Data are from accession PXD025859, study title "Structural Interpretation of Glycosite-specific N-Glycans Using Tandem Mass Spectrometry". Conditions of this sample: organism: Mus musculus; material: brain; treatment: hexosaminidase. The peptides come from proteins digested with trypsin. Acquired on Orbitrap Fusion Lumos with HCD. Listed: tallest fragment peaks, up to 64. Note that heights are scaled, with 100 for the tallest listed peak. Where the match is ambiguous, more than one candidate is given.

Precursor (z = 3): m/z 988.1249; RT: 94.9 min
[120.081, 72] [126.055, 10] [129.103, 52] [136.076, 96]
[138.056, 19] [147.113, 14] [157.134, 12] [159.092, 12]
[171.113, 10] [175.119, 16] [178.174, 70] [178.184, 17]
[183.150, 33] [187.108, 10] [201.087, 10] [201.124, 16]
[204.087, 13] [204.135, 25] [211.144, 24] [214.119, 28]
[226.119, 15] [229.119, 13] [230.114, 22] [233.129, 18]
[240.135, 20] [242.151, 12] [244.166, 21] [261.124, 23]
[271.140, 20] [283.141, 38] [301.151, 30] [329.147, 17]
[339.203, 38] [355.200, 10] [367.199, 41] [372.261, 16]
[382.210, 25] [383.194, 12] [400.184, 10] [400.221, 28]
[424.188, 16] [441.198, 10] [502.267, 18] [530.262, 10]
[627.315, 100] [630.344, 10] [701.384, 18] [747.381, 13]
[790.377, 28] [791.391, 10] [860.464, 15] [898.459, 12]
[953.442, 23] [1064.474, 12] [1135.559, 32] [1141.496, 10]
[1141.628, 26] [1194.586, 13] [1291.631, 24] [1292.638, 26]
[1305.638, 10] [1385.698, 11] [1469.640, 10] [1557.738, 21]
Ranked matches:
#1 VGNIEYFGM(+15.99)GGYYGFPLQYYPYYGK 0.90
Chemical formula: C145H188N28O38S
Theoretical neutral mass: 2961.3360 Da
Mass error: +5.7 ppm
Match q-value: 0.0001
Species: Mus musculus
Precursor neutral mass: 2961.353 Da
Order not shown by the fragments: V1-N3, I4-G11, Y12-F15, L17-Q18
Identified fragments: y5 at 627.315, immonium Y at 136.076, immonium F at 120.081, a2 at 129.103, y3 at 367.199, internal PLQ at 339.203, y6 at 790.377, y10+i at 1292.638, y2 at 204.135, y10 at 1291.631, y7 at 953.442, b3 at 271.140, internal PLQY at 502.267, internal YYP at 424.188, y1 at 147.113, y9 at 1194.586, y8-NH3 at 1064.474, y4 at 530.262, y2-NH3 at 187.108, b11 at 1141.496